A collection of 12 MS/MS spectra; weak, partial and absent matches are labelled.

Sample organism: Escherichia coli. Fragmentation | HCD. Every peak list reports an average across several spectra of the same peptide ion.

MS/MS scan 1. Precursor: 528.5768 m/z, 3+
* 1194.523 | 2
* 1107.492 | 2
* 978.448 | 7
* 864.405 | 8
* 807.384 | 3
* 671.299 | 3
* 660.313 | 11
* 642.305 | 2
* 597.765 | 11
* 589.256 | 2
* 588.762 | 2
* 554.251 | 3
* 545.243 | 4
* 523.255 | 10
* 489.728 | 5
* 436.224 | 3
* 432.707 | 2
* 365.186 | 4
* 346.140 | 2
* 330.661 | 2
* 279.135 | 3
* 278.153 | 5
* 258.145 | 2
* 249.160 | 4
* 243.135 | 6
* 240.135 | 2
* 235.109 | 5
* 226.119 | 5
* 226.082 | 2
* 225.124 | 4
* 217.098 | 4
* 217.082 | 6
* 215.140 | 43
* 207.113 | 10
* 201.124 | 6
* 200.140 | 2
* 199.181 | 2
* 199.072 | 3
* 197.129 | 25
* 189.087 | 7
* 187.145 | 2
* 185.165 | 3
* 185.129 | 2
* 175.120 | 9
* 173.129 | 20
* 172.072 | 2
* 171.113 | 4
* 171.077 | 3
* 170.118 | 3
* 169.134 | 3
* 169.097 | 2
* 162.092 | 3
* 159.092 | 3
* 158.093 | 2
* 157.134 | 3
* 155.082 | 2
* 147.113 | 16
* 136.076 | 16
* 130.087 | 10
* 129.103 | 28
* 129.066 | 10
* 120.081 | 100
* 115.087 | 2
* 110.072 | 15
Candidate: EIFSENGFHSASMK [confident]
Annotation:
  110.07 imm. H
  120.08 imm. F
  129.10 y1-H2O
  130.09 y1-NH3
  147.11 y1
  172.07 int NG
  189.09 int SE-CO
  199.07 int SE-H2O
  207.11 int FS-CO
  215.14 a2
  217.08 int SE
  217.10 int FS-H2O
  225.12 b2-H2O
  235.11 int FS
  243.14 b2
  278.15 y2
  330.66 y6++
  365.19 y3
  432.71 y8++
  436.22 y4
  489.73 y9++
  523.26 y5
  545.24 y10-H2O++
  554.25 y10++
  588.76 y11-H2O++
  589.26 y11-NH3++
  597.77 y11++
  642.31 y6-H2O
  660.31 y6
  671.30 y12++
  807.38 y7
  864.41 y8
  978.45 y9
  1107.49 y10
  1194.52 y11

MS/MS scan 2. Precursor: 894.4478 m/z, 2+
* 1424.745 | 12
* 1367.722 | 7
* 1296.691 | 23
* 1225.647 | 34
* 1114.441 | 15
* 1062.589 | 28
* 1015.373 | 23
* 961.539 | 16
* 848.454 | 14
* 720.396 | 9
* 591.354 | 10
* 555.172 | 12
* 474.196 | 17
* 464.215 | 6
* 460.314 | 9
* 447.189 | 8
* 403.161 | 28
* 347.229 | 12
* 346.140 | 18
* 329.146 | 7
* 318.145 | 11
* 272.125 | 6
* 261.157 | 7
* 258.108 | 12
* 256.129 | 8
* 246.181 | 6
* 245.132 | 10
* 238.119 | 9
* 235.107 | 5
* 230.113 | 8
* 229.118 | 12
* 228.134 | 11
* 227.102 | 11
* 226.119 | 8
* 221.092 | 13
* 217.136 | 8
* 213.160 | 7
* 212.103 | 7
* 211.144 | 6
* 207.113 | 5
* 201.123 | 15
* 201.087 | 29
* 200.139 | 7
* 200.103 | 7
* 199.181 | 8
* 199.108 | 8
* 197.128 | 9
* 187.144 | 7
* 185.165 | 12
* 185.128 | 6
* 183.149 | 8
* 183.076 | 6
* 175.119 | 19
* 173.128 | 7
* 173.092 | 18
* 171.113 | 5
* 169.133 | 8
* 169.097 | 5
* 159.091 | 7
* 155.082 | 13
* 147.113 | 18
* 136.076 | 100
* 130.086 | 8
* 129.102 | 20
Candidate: EAYGAAYTLQEMLTVK [confident]
Annotation:
  129.10 y1-H2O
  130.09 y1-NH3
  136.08 imm. Y
  147.11 y1
  173.09 a2
  173.13 int TV-CO
  183.08 b2-H2O
  200.10 int GAA
  201.09 b2
  201.12 int TV
  207.11 int AY-CO
  217.14 int ML-CO
  221.09 int YG
  230.11 int QE-CO
  235.11 int AY
  245.13 int ML
  246.18 y2
  258.11 int QE
  346.14 b3-H2O
  347.23 y3
  403.16 b4-H2O
  460.31 y4
  474.20 b5-H2O
  591.35 y5
  720.40 y6
  848.45 y7
  961.54 y8
  1062.59 y9
  1225.65 y10
  1296.69 y11
  1367.72 y12
  1424.75 y13

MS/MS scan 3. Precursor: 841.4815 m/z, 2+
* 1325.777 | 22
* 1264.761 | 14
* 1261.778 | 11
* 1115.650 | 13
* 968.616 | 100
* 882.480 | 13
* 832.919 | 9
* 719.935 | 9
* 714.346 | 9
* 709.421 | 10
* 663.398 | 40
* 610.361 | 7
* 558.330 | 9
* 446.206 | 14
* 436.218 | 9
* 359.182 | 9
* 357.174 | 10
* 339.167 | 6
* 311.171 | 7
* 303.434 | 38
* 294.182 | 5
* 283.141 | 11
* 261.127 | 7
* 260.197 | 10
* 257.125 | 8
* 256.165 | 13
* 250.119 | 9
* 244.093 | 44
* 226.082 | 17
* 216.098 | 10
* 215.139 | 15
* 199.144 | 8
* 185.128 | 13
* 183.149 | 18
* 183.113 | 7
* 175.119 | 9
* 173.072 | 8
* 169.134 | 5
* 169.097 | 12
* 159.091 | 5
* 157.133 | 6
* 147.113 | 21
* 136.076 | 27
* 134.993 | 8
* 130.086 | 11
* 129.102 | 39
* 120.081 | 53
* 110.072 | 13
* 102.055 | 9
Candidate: ENLPLM(ox)PGLTQLVLK [probable]
Annotation:
  102.06 a1
  129.10 y1-H2O
  130.09 y1-NH3
  147.11 y1
  215.14 int LT
  216.10 a2
  226.08 b2-H2O
  244.09 b2
  260.20 y2
  261.13 int LM(ox)
  339.17 b3-H2O
  357.17 b3
  436.22 b4-H2O
  558.33 y10++
  610.36 int PGLTQL
  663.40 y12++
  714.35 b6
  719.94 y13++
  968.62 y9
  1115.65 y10
  1261.78 y12-CH4SO
  1325.78 y12

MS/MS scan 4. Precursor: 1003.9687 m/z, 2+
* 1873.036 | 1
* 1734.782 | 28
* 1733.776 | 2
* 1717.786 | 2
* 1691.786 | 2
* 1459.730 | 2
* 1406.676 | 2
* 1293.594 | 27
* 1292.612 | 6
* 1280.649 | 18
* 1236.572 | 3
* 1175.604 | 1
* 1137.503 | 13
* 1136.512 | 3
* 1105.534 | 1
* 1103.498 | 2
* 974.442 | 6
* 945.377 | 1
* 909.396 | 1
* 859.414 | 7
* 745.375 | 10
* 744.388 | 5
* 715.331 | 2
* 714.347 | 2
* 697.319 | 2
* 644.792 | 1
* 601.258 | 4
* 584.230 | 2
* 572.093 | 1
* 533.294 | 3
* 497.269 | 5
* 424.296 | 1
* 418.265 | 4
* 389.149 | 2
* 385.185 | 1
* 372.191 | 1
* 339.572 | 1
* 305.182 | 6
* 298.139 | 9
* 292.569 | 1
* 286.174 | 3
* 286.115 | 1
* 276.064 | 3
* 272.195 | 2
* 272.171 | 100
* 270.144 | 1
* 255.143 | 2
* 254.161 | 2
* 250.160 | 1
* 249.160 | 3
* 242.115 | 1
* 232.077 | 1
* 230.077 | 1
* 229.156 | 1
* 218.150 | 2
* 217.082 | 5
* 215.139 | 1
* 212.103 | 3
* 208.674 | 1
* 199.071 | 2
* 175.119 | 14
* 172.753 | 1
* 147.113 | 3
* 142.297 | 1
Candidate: DTVGNNIGVYDNPN(deam)DLSAK [possible]; DTVGNNIGVYDN(deam)PNDLSAK [possible]
Annotation for the leading candidate:
  147.11 y1
  199.07 b2-H2O
  217.08 b2
  218.15 y2
  286.12 int GNN
  298.14 b3-H2O
  305.18 y3
  372.19 int TVGN
  385.19 int VGNN
  418.27 y4
  533.29 y5
  584.23 b6-NH3
  601.26 b6
  697.32 b7-NH3
  714.35 b7
  745.38 y7
  859.41 y8
  974.44 y9
  1137.50 y10
  1236.57 y11
  1293.59 y12
  1406.68 y13
  1691.79 y16

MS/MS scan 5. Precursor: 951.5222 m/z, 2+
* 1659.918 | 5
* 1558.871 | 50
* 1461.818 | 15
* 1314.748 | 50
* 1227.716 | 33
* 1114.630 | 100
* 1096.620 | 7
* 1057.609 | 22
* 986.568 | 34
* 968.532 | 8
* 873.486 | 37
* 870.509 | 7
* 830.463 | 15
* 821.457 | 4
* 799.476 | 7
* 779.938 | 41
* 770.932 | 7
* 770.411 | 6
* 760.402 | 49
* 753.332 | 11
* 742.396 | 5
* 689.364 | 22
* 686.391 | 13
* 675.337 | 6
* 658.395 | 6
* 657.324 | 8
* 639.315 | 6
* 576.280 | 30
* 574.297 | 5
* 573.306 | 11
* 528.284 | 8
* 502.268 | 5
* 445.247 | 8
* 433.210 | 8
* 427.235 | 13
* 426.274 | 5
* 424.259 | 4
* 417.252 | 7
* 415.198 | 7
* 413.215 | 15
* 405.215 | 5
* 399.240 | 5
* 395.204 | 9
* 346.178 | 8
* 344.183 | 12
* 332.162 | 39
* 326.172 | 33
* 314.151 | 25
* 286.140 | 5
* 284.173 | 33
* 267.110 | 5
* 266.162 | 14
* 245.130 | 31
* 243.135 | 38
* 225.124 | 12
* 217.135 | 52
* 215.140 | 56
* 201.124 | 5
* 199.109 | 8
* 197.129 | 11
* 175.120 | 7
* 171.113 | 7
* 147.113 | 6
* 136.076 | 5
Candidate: EITPFSLGALIALYEHK [confident]
Annotation:
  136.08 imm. Y
  147.11 y1
  171.11 int LG
  199.11 int TP
  201.12 int SL
  215.14 a2
  217.14 int PF-CO
  225.12 b2-H2O
  243.14 b2
  245.13 int PF
  266.16 y2-H2O
  267.11 int EH
  284.17 y2
  314.15 int PFS-H2O
  326.17 b3-H2O
  332.16 int PFS
  344.18 b3
  346.18 int TPF
  395.20 y3-H2O
  405.22 int FSLG
  413.22 y3
  433.21 int TPFS
  445.25 int PFSL
  502.27 int PFSLG
  573.31 int PFSLGA
  576.28 y4
  657.32 b6-H2O
  675.34 b6
  689.36 y5
  742.40 y6-H2O
  760.40 y6
  770.41 b7-H2O
  770.93 y14-H2O++
  779.94 y14++
  821.46 y15-H2O++
  830.46 y15++
  873.49 y7
  986.57 y8
  1057.61 y9
  1096.62 y10-H2O
  1114.63 y10
  1227.72 y11
  1314.75 y12
  1461.82 y13
  1558.87 y14
  1659.92 y15

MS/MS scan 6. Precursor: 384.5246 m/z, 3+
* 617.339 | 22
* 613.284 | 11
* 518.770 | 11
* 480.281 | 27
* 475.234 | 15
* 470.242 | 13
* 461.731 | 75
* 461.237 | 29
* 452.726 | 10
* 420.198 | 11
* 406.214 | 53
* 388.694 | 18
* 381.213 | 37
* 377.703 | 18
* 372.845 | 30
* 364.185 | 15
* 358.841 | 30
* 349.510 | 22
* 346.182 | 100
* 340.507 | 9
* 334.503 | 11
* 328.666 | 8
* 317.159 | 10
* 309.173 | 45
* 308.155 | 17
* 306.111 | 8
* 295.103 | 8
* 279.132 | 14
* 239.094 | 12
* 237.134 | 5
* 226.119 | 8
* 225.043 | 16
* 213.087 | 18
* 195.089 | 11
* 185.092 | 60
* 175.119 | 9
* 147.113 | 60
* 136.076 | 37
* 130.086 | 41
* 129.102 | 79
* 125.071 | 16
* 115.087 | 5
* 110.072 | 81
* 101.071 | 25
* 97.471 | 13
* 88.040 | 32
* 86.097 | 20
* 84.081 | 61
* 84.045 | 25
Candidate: DPQGHHVAYK [confident]
Annotation:
  84.05 imm. Q-NH3
  84.08 imm. K-NH3
  88.04 a1
  101.07 imm. Q
  110.07 imm. H
  129.10 y1-H2O
  130.09 y1-NH3
  136.08 imm. Y
  147.11 y1
  185.09 a2
  195.09 int GH
  213.09 b2
  226.12 int PQ
  237.13 int HV
  309.17 y5++
  346.18 y9+++
  364.19 y3-NH3
  377.70 y6++
  381.21 y3
  406.21 y7++
  420.20 int PQGH
  461.73 y8-NH3++
  470.24 y8++
  480.28 y4
  518.77 y9++
  617.34 y5

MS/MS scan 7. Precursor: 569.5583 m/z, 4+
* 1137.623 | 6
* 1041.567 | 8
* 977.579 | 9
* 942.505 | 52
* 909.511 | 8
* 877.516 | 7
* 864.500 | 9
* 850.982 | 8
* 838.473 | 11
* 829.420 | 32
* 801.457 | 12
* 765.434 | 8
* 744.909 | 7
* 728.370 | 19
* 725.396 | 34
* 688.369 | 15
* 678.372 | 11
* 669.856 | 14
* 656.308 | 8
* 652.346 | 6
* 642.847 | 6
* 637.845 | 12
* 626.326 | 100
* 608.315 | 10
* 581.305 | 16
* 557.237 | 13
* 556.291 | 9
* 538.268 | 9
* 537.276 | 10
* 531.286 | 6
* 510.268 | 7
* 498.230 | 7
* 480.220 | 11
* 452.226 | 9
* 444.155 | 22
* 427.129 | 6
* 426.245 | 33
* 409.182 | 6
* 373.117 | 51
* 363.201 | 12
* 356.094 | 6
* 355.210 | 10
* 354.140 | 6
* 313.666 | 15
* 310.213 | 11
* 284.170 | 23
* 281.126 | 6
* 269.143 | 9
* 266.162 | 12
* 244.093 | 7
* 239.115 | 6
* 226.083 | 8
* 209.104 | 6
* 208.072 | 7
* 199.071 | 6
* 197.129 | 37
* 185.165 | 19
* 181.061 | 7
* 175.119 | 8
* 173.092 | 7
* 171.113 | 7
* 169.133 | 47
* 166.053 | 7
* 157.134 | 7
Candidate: ENM(ox)ALVLITHDLALVAEAAHK [confident]
Annotation:
  171.11 int VA
  209.10 int AH
  226.08 b2-H2O
  239.12 int TH
  244.09 b2
  266.16 y2-H2O
  269.14 y5-H2O++
  284.17 y2
  313.67 y6++
  354.14 int THD
  355.21 y3
  363.20 y7++
  373.12 b3-H2O
  409.18 int EAAH
  426.25 y4
  444.16 b4-H2O
  537.28 y5-H2O
  538.27 y5-NH3
  557.24 b5-H2O
  608.32 y6-H2O
  626.33 y6
  637.85 y12++
  656.31 b6-H2O
  688.37 y13++
  725.40 y7
  744.91 y14++
  801.46 y15++
  838.47 y8
  850.98 y16++
  909.51 y9
  1137.62 y11

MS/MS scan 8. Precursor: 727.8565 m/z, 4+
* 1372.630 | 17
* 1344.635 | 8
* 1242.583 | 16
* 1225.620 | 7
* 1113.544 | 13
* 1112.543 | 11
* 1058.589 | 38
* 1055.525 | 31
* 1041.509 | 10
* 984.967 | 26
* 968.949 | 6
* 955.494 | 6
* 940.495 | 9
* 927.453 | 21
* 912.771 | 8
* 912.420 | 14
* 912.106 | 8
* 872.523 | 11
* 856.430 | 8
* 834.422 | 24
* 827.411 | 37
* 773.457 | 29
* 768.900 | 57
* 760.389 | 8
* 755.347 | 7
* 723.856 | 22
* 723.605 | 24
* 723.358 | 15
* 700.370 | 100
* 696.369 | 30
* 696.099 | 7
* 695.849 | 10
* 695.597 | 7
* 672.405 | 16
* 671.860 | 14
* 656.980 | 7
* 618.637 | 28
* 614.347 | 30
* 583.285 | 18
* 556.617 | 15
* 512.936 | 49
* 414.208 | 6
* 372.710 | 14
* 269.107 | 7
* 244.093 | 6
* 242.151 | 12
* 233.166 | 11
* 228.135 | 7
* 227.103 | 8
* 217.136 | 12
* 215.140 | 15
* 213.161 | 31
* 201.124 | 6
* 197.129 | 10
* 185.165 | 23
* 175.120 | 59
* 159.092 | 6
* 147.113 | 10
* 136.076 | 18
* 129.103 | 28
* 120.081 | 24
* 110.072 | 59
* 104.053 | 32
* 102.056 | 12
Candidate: ERAPELMIDGEMHGDAALVEAIRNDR [confident]
Annotation:
  102.06 a1
  104.05 imm. M
  110.07 imm. H
  175.12 y1
  185.17 int LV-CO
  213.16 int LV
  227.10 int PE
  244.09 int GDA
  269.11 int MH
  372.71 y6++
  414.21 b7++
  512.94 y14+++
  556.62 y15+++
  583.29 b5
  614.35 y11++
  618.64 y17+++
  656.98 y18+++
  671.86 y12++
  695.60 y25++++
  695.85 y25++++ iso1
  696.10 y25++++ iso2
  696.37 b6
  700.37 y13++
  723.36 precursor-H2O++++
  723.61 precursor-NH3++++
  723.86 precursor-NH3++++ iso1
  755.35 b13++
  760.39 y14-NH3++
  768.90 y14++
  827.41 b7
  834.42 y15++
  856.43 y7-NH3
  912.11 b25+++
  927.45 y17++
  940.50 b8
  955.49 y8-NH3
  968.95 b18++
  984.97 y18++
  1041.51 y19++
  1055.53 b9
  1112.54 b10
  1113.54 b10 iso1
  1344.64 a12
  1372.63 b12

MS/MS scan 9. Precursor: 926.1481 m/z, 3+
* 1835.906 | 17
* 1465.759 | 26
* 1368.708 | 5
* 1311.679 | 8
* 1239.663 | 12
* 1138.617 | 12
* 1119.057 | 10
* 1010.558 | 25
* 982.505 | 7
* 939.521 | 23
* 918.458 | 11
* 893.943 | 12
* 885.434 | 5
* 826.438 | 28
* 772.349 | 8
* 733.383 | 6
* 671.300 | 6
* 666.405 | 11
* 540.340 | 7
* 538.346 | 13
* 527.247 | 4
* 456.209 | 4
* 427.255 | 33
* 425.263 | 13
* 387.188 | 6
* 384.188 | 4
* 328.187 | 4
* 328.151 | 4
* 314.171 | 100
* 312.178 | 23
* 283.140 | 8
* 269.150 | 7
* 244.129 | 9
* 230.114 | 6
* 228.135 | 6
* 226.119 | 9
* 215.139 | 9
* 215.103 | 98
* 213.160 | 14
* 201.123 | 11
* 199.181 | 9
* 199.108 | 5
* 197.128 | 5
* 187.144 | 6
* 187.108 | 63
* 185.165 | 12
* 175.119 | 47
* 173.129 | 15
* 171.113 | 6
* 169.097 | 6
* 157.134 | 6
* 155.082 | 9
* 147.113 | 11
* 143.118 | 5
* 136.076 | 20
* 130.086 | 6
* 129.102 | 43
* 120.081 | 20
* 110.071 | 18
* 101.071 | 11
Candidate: DVVLLTGDKPGSEPETQALC(cam)QLIHR [confident]
Annotation:
  101.07 imm. Q
  110.07 imm. H
  155.08 int PG
  175.12 y1
  185.17 int VL-CO
  187.11 a2
  187.14 int LT-CO
  197.13 int LT-H2O
  213.16 int VL
  215.10 b2
  215.14 int LT
  230.11 int TQ
  244.13 int DK
  312.18 y2
  314.17 b3
  328.15 int PET
  387.19 int LTGD
  425.26 y3
  427.26 b4
  456.21 int PETQ
  527.25 int PETQA
  538.35 y4
  540.34 b5
  666.41 y5
  733.38 y12++
  826.44 y6
  918.46 y16++
  939.52 y7
  982.51 y17++
  1010.56 y8
  1119.06 y20++
  1138.62 y9
  1239.66 y10
  1311.68 b13
  1368.71 y11
  1465.76 y12
  1835.91 y16

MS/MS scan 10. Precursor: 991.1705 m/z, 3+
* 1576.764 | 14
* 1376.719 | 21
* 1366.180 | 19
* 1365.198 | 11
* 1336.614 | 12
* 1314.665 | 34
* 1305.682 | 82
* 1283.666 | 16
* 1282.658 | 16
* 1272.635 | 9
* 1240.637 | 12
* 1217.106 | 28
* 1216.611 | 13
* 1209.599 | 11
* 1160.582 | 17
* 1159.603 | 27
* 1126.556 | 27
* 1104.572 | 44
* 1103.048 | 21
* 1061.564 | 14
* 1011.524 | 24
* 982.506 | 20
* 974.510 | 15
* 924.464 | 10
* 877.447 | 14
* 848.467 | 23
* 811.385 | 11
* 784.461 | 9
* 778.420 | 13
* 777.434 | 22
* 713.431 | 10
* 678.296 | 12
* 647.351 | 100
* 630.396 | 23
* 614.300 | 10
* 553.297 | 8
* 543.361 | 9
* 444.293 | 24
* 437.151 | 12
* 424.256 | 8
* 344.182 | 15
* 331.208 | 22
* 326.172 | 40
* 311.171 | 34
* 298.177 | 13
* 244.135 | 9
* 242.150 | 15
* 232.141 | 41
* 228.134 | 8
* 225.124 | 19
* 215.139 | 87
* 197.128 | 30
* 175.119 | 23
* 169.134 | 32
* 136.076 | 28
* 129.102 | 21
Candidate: EITPVNIEEELKSSYLDYAM(ox)SVIVGR [confident]
Annotation:
  136.08 imm. Y
  169.13 int PV-CO
  175.12 y1
  197.13 int PV
  215.14 a2
  225.12 b2-H2O
  228.13 int NI
  232.14 y2
  298.18 int TPV
  311.17 int PVN
  326.17 b3-H2O
  331.21 y3
  344.18 b3
  424.26 int PVNI
  444.29 y4
  543.36 y5
  553.30 int PVNIE
  630.40 y6
  713.43 y7-CH4SO
  777.43 y7
  784.46 y8-CH4SO
  848.47 y8
  1011.52 y9
  1103.05 y19++
  1126.56 y10
  1159.60 y20++
  1216.61 y21++
  1217.11 y21++ iso1
  1282.66 y23-CH4SO++
  1305.68 y23-H2O++
  1314.67 y23++
  1365.20 y24++
  1576.76 y14

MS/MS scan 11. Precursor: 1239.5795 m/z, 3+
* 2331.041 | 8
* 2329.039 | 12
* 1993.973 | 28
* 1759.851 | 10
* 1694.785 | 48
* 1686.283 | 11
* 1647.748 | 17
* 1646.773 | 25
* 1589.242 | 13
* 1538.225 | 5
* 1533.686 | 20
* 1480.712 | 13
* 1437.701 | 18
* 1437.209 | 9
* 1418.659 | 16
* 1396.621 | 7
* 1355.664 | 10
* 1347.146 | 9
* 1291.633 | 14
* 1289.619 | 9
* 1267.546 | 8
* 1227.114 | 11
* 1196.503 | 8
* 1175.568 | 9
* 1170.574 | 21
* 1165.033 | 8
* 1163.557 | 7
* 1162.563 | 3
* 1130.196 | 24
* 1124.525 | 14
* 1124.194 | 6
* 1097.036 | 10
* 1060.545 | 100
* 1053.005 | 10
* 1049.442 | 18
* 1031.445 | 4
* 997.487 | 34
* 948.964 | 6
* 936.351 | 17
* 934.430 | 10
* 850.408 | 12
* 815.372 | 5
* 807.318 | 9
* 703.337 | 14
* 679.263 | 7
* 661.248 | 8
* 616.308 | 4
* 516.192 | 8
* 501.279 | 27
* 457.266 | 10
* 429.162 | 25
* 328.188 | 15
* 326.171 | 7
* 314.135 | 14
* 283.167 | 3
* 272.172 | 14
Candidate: DLVPDTDSYQ(deam)EIFAQPHLIDENDPLFSDTQPR [confident]
Annotation:
  272.17 y2
  314.14 int PDT
  326.17 int DPL
  328.19 b3
  429.16 int PDTD
  501.28 y4
  516.19 int PDTDS
  616.31 y5
  679.26 int PDTDSY
  703.34 y6
  815.37 y14-NH3++
  850.41 y7
  948.96 y16++
  997.49 y17++
  1053.01 y18-NH3++
  1060.55 y9
  1097.04 y19++
  1163.56 y30+++
  1170.57 y20++
  1175.57 y10
  1227.11 y21++
  1289.62 y11
  1291.63 y22++
  1347.15 y23-H2O++
  1418.66 y12
  1437.70 y24++
  1533.69 y13
  1589.24 y27++
  1646.77 y14
  1686.28 y29-H2O++
  1759.85 y15
  1993.97 y17

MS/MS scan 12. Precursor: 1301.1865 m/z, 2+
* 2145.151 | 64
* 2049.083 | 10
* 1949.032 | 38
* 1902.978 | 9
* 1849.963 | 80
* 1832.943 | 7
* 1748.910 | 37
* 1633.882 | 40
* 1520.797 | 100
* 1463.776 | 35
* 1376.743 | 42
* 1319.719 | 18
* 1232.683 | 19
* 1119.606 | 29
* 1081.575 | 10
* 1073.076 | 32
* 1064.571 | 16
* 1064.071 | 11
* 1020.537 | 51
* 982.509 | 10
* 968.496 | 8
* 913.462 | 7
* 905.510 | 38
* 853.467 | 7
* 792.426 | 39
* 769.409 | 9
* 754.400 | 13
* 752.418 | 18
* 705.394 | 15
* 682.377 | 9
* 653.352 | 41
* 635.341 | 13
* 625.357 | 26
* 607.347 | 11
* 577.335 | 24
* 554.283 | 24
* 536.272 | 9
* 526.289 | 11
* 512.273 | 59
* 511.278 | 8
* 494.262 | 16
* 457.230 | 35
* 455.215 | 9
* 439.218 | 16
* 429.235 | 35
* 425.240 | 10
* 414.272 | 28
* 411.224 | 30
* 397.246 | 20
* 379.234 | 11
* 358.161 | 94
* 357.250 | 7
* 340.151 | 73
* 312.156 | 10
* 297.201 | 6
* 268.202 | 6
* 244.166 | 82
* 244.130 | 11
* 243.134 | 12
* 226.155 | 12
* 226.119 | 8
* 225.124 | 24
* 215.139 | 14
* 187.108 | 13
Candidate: ELDVPVVTDLGSGSLVDLSQYGLPK [confident]
Annotation:
  215.14 a2
  225.12 b2-H2O
  226.16 y2-H2O
  243.13 b2
  244.17 y2
  312.16 int DVP
  340.15 b3-H2O
  357.25 y3
  358.16 b3
  397.25 y4-NH3
  411.22 int DVPV
  414.27 y4
  425.24 int LDVP
  429.24 a4
  439.22 b4-H2O
  457.23 b4
  512.27 int PVVTD
  526.29 a5
  536.27 b5-H2O
  554.28 b5
  577.34 y5
  625.36 a6
  635.34 b6-H2O
  653.35 b6
  705.39 y6
  752.42 b7
  792.43 y7
  853.47 b8
  905.51 y8
  968.50 b9
  1020.54 y9
  1064.07 y21-H2O++
  1064.57 y21-NH3++
  1073.08 y21++
  1081.58 b10
  1119.61 y10
  1232.68 y11
  1319.72 y12
  1376.74 y13
  1463.78 y14
  1520.80 y15
  1633.88 y16
  1748.91 y17
  1832.94 y18-NH3
  1849.96 y18
  1949.03 y19
  2145.15 y21